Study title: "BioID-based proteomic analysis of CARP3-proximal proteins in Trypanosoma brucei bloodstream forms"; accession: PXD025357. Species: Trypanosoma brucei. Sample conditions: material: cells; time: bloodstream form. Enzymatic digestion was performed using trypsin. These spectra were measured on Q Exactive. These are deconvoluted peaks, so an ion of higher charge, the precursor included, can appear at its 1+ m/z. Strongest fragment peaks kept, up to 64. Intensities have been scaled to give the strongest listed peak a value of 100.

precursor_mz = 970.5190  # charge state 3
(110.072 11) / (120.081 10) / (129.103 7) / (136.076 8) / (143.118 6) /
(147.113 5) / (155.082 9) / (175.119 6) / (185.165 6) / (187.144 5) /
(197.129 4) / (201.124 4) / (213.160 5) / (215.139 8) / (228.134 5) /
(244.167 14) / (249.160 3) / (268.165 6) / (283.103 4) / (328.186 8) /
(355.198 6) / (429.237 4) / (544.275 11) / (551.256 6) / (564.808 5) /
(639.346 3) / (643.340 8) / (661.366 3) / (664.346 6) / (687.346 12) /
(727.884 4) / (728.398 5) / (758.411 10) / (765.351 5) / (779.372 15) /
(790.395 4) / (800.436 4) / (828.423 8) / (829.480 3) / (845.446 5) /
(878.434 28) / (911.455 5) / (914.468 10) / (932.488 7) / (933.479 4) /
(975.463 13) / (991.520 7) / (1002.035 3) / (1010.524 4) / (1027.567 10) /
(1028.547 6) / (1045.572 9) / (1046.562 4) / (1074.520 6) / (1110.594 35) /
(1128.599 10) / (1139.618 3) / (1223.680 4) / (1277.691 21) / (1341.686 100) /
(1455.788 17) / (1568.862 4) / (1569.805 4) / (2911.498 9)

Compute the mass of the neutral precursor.
The m/z less the proton mass (1.00728), all multiplied by 3, is 2908.535 Da.

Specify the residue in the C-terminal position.
The residue is lysine (K).

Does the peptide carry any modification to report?
Reportable modification: yes; oxidation on M19.

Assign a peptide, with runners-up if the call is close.
IYSSHVLNLTLVDLPGLVM[Oxidation]NAVGDQPK [99%]

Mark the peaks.
147.113 -> y1 +K; 244.167 -> y2 +P; 544.275 -> y5 +GDQ; 643.340 -> y6 +V; 828.423 -> y8 +NA; 975.463 -> y9 +M[Oxidation]; 1074.520 -> y10 +V; 1341.686 -> y13 +PGL; 727.884 -> y14++ +L; 1569.805 -> y15 +D; 687.346 -> b6; 800.436 -> b7 +L; 914.468 -> b8 +N; 1027.567 -> b9 +L; 1128.599 -> b10 +T; 564.808 -> b10++; 1455.788 -> b13 +LVD; 728.398 -> b13++; 1568.862 -> b14 +L; 129.103 -> y1-H2O; 355.198 -> y3-NH3; 911.455 -> y9-CH4SO; 1277.691 -> y13-CH4SO; 933.479 -> y18-NH3++; 1046.562 -> y20-H2O++; 1010.524 -> b9-NH3; 1110.594 -> b10-H2O; 1223.680 -> b11-H2O; 249.160 -> a2; 155.082 -> int. PG; 185.165 -> int. VL-CO; 187.144 -> int. LT-CO; 197.129 -> int. LT-H2O; 213.160 -> int. VL; 215.139 -> int. LT; 228.134 -> int. LN; 268.165 -> int. LPG; 328.186 -> int. LVD; 429.237 -> int. TLVD; 110.072 -> immonium H; 136.076 -> immonium Y

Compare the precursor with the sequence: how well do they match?
A theoretical m/z of 970.5196 puts the error at -0.6 ppm.

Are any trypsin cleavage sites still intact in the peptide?
Missed sites: 0.

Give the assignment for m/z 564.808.
The ion b10++ accounts for m/z 564.808: the first 10 residues (IYSSHVLNLT), charge 2+.

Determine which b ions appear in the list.
b6, b7, b8, b9, b10, b13 and b14.